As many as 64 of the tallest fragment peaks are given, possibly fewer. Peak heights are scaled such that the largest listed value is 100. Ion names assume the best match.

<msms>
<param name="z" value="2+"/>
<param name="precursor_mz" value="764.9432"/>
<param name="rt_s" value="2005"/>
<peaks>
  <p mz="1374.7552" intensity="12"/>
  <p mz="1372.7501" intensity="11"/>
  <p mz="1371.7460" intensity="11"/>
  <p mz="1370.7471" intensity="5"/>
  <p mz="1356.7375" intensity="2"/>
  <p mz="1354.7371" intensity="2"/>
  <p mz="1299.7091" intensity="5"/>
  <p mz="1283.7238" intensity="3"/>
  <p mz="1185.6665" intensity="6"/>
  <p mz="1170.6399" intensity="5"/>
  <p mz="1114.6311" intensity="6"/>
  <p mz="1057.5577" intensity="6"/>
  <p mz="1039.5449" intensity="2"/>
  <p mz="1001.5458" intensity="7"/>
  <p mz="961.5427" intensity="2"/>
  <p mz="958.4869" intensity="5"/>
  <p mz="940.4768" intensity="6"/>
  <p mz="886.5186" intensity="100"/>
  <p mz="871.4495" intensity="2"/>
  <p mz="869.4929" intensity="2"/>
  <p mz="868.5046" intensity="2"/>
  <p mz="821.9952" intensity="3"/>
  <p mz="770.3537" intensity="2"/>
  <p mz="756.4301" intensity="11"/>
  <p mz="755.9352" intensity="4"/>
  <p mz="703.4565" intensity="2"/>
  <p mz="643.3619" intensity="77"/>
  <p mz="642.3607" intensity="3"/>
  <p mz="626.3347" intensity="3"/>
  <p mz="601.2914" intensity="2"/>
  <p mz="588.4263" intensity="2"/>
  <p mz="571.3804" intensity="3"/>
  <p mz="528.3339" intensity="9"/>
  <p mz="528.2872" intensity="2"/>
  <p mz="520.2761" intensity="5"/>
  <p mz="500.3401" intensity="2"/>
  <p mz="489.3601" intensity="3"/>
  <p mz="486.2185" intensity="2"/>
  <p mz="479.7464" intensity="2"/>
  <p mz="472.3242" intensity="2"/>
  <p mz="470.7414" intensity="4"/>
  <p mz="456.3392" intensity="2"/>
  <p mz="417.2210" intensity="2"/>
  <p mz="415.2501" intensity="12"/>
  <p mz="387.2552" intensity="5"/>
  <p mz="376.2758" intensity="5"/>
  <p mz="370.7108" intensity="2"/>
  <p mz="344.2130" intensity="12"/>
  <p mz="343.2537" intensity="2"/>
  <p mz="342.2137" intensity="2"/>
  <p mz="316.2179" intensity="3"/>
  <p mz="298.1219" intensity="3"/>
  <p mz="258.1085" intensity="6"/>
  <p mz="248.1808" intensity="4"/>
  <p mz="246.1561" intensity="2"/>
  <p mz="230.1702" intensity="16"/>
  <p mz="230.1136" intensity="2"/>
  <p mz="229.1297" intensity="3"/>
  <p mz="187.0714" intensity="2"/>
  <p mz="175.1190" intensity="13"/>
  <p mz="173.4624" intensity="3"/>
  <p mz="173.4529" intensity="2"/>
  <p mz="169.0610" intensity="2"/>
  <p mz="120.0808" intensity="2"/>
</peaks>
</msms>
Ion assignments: 175.1190 [y1+]; 229.1297 [y2-NH3+]; 230.1702 [tag ion]; 246.1561 [y2+]; 316.2179 [a1+]; 342.2137 [y3-NH3+]; 344.2130 [b1+]; 387.2552 [a2+]; 415.2501 [b2+]; 472.3242 [y4+]; 500.3401 [a3+]; 528.2872 [PMSVL internal]; 528.3339 [b3+]; 626.3347 [b4-NH3+]; 643.3619 [b4+]; 755.9352 [precursor-H2O++]; 756.4301 [precursor-NH3++]; 868.5046 [y8-H2O+]; 869.4929 [y8-NH3+]; 871.4495 [b6+]; 886.5186 [y8+]; 940.4768 [b7-H2O+]; 958.4869 [b7+]; 1001.5458 [y9+]; 1039.5449 [b8-H2O+]; 1057.5577 [b8+]; 1114.6311 [y10+]; 1170.6399 [b9+]; 1185.6665 [y11+]; 1283.7238 [b10+]
Leading candidate: [TMT6plex]-NALDPMSVLLAR (99%)
PTMs: a TMT 6/10/11-plex tag on the N-terminus
Monoisotopic mass: 1527.8646 Da
Precursor mass error: +4.7 ppm
From protein: Lysosomal Pro-X carboxypeptidase (PRCP, P42785)
Protein positions: 463-474
Taxon: Homo sapiens
Measured neutral mass: 1527.872 Da
Order not shown by the fragments: P5-M6

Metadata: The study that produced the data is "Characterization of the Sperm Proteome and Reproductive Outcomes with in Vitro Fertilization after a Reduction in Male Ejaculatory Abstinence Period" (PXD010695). This sample is of Homo sapiens origin. The digest was prepared with trypsin. Acquisition details: instrument Orbitrap Fusion, fragmentation HCD.